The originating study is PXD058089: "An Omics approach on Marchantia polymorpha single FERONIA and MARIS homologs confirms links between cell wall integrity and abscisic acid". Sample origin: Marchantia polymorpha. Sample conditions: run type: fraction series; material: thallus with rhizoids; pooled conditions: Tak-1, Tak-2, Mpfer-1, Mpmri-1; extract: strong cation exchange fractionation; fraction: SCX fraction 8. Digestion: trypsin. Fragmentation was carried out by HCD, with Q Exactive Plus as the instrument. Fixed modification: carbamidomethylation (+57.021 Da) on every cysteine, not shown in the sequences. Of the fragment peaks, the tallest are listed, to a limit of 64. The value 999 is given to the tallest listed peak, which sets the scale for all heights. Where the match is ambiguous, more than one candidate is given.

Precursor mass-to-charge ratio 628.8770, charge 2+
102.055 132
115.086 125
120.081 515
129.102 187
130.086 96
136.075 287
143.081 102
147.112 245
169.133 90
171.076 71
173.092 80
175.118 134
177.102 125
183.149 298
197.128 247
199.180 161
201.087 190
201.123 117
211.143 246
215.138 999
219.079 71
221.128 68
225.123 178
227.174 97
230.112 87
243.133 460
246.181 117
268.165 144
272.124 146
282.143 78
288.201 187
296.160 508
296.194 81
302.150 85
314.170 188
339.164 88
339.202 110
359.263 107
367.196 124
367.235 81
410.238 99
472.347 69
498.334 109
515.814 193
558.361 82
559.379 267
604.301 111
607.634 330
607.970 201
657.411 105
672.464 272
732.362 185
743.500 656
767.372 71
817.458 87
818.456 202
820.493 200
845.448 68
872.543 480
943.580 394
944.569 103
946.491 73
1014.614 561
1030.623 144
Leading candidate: ELAAEALSLLVK, 99%
Mods: none; Theoretical neutral mass: 1255.7388 Da; Precursor mass error: +0.6 ppm; Matched intensity: 56%; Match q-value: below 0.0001; Measured neutral mass: 1255.739 Da; Residues whose order the peaks leave open: E1-L2
Peak identities:
102.055 132 a1
115.086 125 int AA-CO
120.081 515 ?
129.102 187 y1-H2O
130.086 96 y1-NH3
136.075 287 ?
143.081 102 int AA
147.112 245 y1
169.133 90 ?
171.076 71 ?
173.092 80 int AE-CO
175.118 134 ?
177.102 125 ?
183.149 298 ?
197.128 247 ?
199.180 161 int LL-CO
201.087 190 int AE
201.123 117 int LS
211.143 246 ?
215.138 999 a2
219.079 71 ?
221.128 68 ?
225.123 178 b2-H2O
227.174 97 int LL
230.112 87 ?
243.133 460 b2
246.181 117 y2
268.165 144 ?
272.124 146 int AAE
282.143 78 ?
288.201 187 ?
296.160 508 b3-H2O
296.194 81 ?
302.150 85 ?
314.170 188 b3
339.164 88 ?
339.202 110 ?
359.263 107 y3
367.196 124 b4-H2O
367.235 81 ?
410.238 99 ?
472.347 69 y4
498.334 109 ?
515.814 193 ?
558.361 82 ?
559.379 267 y5
604.301 111 ?
607.634 330 ?
607.970 201 ?
657.411 105 ?
672.464 272 y6
732.362 185 ?
743.500 656 y7
767.372 71 ?
817.458 87 ?
818.456 202 ?
820.493 200 ?
845.448 68 ?
872.543 480 y8
943.580 394 y9
944.569 103 ?
946.491 73 ?
1014.614 561 y10
1030.623 144 ?